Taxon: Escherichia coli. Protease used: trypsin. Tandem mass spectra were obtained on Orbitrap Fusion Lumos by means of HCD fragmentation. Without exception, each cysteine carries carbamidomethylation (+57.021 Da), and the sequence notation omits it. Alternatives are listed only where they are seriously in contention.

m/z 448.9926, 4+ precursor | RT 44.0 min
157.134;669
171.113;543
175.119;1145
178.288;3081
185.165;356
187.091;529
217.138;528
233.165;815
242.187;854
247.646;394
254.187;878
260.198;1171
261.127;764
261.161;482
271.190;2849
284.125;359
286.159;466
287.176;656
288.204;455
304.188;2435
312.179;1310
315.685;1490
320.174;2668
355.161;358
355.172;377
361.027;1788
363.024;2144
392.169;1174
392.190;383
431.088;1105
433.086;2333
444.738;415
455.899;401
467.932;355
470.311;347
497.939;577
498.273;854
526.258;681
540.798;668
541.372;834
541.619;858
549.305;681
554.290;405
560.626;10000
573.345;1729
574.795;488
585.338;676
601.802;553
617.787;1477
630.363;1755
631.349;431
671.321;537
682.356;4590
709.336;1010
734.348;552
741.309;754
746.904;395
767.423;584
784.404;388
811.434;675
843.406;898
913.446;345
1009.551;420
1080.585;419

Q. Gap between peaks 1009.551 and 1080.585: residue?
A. The residue matching the gap of 71.034 is alanine (A), residue mass 71.037.

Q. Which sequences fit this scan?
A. LGMKPGEAIEHPWVTK
Probability: 99%

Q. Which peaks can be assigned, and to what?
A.
y15^3+ 560.63
y12^2+ 682.36
y5 630.36
y5^2+ 315.69
y14^3+ 541.62
y13^3+ M+1 498.27
y9^2+ 540.80
y6 767.42
y13^3+ 497.94
b2 171.11
y8 1009.55
y9 1080.59
prec-NH3^4+ 444.74
b8 784.40
PGE internal 284.13
PGEA internal 355.16

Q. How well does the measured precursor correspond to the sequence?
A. The computed m/z is 448.9908; the error is therefore +4.0 ppm.

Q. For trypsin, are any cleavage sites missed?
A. No site was missed.

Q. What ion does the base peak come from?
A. Identity of m/z 560.626: y15^3+ - the last 15 residues (GMKPGEAIEHPWVTK), charge 3+.